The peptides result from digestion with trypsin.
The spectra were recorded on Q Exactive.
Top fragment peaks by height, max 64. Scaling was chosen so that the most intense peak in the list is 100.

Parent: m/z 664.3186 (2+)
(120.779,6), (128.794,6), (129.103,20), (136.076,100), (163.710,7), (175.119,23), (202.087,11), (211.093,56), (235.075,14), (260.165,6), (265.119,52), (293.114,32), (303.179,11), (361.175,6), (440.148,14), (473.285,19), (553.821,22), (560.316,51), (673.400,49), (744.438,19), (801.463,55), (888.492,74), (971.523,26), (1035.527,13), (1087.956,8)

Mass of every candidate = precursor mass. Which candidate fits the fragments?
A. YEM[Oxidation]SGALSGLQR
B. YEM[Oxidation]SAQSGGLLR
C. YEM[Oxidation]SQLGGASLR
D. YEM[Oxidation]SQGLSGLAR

A.

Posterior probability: 0.99
Peak annotations:
136.076,Imm-Y
175.119,y1+
235.075,int. M[Oxidation]S
265.119,a2+
293.114,b2+
303.179,y2+
440.148,b3+
473.285,y4+
560.316,y5+
673.400,y6+
744.438,y7+
801.463,y8+
888.492,y9+
971.523,y10-CH4SO+
1035.527,y10+